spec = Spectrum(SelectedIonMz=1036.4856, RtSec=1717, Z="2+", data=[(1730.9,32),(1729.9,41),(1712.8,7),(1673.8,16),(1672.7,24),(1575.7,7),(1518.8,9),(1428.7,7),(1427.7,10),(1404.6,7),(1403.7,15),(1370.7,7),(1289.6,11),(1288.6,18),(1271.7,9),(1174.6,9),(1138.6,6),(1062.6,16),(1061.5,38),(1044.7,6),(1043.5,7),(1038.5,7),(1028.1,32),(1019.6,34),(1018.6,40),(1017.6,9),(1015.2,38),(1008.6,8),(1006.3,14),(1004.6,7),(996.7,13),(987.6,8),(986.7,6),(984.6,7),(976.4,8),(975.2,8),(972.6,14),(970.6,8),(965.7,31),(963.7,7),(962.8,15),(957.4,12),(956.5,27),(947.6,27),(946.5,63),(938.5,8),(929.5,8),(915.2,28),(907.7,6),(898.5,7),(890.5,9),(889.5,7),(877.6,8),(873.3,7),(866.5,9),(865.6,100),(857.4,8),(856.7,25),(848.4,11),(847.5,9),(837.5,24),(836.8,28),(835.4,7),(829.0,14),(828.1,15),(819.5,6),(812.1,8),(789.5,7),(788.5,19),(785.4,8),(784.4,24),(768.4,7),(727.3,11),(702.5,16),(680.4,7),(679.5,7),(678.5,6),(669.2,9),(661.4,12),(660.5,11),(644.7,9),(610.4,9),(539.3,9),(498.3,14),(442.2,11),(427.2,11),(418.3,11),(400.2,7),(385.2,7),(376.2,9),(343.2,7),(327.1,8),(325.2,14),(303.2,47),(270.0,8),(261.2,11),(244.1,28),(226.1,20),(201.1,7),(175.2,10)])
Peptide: [Carbamyl]-VTVGPGDDNIDGTGANKDQR
Conf.: moderate, 80%
Runners-up: something unlisted (very weak, 20%)
Ions assigned: 865.6 y(17)++; 946.5 y(9); 303.2 y(2); 1729.9 y(17); 1061.5 y(10); 1730.9 y(17) 13C; 965.7 y(19)++; 836.8 y(16)++; 244.1 b(2); 915.2 y(18)++; 947.6 y(9) 13C; 956.5 y(19)-H2O++; 1672.7 y(16); 784.4 b(8); 226.1 b(2)-H2O; 788.5 y(7); 1288.6 y(12); 1673.8 y(16) 13C; 1062.6 y(10) 13C; 702.5 y(13)++; 828.1 b(17)++ or y(16)-H2O++; 1403.7 y(13); 325.2 b(3)-H2O; 660.5 y(5); 418.3 y(3); 1289.6 y(12) 13C; 175.2 y(1); 1518.8 y(14); 669.2 b(7); 1174.6 y(11); 1271.7 y(12)-NH3; 929.5 y(9)-NH3; 785.4 b(8) 13C; 889.5 y(8); 1575.7 y(15); 343.2 b(3); 1404.6 y(13) 13C; 789.5 y(7) 13C; 1712.8 y(17)-NH3; 898.5 b(9); 1043.5 y(10)-H2O

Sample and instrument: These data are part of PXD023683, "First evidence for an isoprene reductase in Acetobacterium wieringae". The sample: organism: enrichment culture (Acetobacterium wieringae and Comamonas sp.); material: cells; medium: H2/bicarbonate minimal medium; treatment: no isoprene; time: 10 days. Proteins were digested with trypsin. These are HCD spectra acquired on Orbitrap Fusion Lumos. Fragment masses are of low resolution, good to about 0.5 m/z.